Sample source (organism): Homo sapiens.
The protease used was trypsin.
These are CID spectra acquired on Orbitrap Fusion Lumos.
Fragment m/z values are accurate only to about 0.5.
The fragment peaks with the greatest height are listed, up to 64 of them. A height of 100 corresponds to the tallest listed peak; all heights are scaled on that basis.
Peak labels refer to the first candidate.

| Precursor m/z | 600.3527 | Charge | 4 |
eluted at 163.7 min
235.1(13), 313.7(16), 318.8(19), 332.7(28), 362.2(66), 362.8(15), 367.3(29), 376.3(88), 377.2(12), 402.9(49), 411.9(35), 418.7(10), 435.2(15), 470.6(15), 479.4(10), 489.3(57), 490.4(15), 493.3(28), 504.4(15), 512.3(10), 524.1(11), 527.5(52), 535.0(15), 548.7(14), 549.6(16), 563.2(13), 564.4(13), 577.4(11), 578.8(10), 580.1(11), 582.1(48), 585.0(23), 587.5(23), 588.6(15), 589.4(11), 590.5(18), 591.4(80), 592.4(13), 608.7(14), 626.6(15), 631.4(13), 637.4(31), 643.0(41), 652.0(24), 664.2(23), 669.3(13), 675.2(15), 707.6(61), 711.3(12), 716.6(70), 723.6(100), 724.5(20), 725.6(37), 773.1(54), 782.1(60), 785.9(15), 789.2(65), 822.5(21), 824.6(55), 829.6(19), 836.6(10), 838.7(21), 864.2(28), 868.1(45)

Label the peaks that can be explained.
y1 = 376.3, y1+i = 377.2, b6²⁺ = 411.9, y2 = 489.3, y2+i = 490.4, b7²⁺ = 493.3, b3 = 527.5, y3 = 626.6, b10²⁺ = 652.0, y9²⁺ or b4 = 664.2, y10²⁺ = 707.6, y4 = 723.6, y4+i = 724.5, b11²⁺ = 725.6, b12²⁺ = 782.1, y11²⁺ = 789.2, b6 = 822.5, y12²⁺ = 824.6, y5 = 836.6, b13²⁺ = 838.7, y13²⁺ = 868.1

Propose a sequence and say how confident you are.
[TMT6plex]-AILHSAYSETFLLPHLK[TMT6plex]
Est. probability: 99%
Alternatives: none close

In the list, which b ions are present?
b3, b6, b7, b10, b11, b12 and b13.

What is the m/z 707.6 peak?
m/z 707.6 is labelled y10²⁺, which refers to the last 10 residues (SETFLLPHLK), charge 2+.

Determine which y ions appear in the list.
y1, y2, y3, y4, y5, y10, y11, y12 and y13.

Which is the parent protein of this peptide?
Nucleolar protein 11 (NOL11, Q9H8H0), residues 590 to 606.